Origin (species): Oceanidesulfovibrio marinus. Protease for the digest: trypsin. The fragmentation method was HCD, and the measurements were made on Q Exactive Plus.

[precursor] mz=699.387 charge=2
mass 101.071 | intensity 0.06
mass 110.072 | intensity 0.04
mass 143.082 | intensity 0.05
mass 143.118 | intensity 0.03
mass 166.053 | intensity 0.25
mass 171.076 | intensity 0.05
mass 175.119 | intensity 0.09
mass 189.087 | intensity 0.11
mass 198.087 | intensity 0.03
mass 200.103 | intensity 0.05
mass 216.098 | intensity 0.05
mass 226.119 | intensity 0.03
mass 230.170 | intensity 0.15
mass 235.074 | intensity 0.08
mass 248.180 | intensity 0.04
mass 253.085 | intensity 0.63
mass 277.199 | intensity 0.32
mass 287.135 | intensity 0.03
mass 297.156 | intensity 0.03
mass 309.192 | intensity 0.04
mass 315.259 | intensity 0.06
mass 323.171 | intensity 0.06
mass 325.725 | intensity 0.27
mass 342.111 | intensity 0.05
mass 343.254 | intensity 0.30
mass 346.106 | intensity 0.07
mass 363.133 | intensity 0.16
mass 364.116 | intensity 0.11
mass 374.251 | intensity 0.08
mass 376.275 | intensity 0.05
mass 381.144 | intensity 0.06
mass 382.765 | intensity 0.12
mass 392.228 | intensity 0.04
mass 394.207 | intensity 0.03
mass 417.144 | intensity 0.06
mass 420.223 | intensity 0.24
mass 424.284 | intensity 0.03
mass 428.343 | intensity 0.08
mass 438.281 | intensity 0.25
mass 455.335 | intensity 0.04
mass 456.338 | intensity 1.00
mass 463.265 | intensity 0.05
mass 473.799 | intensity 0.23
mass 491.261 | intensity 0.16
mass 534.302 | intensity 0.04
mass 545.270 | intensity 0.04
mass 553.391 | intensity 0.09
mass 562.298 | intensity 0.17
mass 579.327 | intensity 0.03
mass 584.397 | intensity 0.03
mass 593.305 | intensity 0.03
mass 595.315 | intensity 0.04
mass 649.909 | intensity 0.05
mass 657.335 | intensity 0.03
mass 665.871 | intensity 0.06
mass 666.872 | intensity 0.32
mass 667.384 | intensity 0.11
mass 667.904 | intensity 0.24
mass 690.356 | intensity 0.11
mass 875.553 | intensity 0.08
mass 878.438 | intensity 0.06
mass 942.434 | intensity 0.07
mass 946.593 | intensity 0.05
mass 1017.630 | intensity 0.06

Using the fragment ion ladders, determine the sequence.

Precursor record: m/z 699.387 | charge 2+ | neutral mass 1396.759 Da.

The y ladder begins at 19.018 (water plus a proton) and is read from the C-terminus:
y1 166.053: +147.035 = M(+15.99)
y2 253.085: +87.032 = S
y3 381.144: +128.059 = Q
y? 942.434: +561.290 = a gap of unknown composition
Difference between MH+ and the last y ion: 455.33 = a mass that would fit L/I + L/I, after taking off the terminal +229.16

b series | from N-terminus | start H+ (1.007):
b1 343.254: +342.247 = L/I with the terminal +229.16
b2 456.338: +113.084 = L/I
b3 553.391: +97.053 = P
b? 875.553: +322.162 = a gap of unknown composition
b? 946.593: +71.040 = A
b? 1017.630: +71.037 = A
(MH+ - H2O) less the final b ion: 362.13 = a gap of unknown composition

From these steps alone: (+229.16)-LLP[gap 322.162]AAQSM(+15.99). L = Leu or Ile.

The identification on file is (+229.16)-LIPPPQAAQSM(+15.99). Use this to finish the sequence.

322.162 Da is PPQ, whose residues add up to 322.164.
Calculated mass 1396.759 Da; observed 1396.759 Da.

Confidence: very high, 99%
Identified fragments: b2 at 456.338 | y2 at 253.085 | b1 at 343.254 | y1 at 166.053 | int. PPPQ at 420.223 | int. PPPQAA at 562.298 | int. PPPQA at 491.261 | y3-18 at 363.133 | whole tag at 230.170 | y3-17 at 364.116 | y2-64 at 189.087 | prec-64^2 at 667.384 | b3 at 553.391 | a2 at 428.343 | y2-18 at 235.074 | b6 at 875.553 | y9 at 942.434 | a1 at 315.259 | y3 at 381.144 | y9-64 at 878.438 | immonium Q at 101.071 | b8 at 1017.630 | int. PPQ at 323.171 | int. QA at 200.103 | int. AA at 143.082 | int. QS at 216.098 | b7 at 946.593 | int. PPQA at 394.207 | int. PQ at 226.119 | int. AQS at 287.135 | int. PQA at 297.156 | int. QS-18 at 198.087 | int. PPQAAQ at 593.305